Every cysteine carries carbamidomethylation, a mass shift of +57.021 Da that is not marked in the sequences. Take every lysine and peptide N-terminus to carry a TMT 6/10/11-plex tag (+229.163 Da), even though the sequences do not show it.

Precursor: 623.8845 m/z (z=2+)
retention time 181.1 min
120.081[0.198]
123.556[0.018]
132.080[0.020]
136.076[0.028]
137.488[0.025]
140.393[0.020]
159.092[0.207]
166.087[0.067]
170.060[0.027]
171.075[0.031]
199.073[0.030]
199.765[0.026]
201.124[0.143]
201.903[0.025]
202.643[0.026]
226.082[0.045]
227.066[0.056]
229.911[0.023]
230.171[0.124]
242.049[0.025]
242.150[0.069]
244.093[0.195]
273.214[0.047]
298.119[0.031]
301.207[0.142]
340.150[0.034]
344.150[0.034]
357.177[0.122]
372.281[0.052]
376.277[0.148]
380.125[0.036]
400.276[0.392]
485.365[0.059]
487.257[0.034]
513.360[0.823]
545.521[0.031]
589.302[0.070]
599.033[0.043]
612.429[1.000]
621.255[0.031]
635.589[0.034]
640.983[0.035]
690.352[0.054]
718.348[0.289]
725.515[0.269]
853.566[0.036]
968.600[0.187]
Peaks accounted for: 120.081 [imm(F)]; 166.087 [y1+]; 230.171 [intact tag]; 242.150 [int IQ]; 244.093 [int QD]; 273.214 [a1+]; 301.207 [b1+]; 357.177 [int IQD]; 372.281 [a2+]; 400.276 [b2+]; 485.365 [a3+]; 513.360 [b3+]; 612.429 [b4+]; 725.515 [b5+]; 853.566 [b6+]; 968.600 [b7+]
Peptide: AVIVIQDIF, probability 99%
PTMs: only the fixed ones
Molecular formula: C57[13C]4H100N11[15N]O15
Precursor mass error: +0.7 ppm
Species: Homo sapiens
Precursor neutral mass: 1245.754 Da
Termini: one end was not made by the enzyme
Order taken from the database: none

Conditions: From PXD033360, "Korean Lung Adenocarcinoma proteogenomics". Sample organism: Homo sapiens. Recorded for this sample: material: lung tissue; clinical group: never-smoker lung adenocarcinoma without EGFR or ALK alteration; extract: tryptic peptides, high-pH reversed-phase fraction, global proteome; fraction: 11. Digestion protease: trypsin. Precursors were fragmented using HCD; instrument: Q Exactive.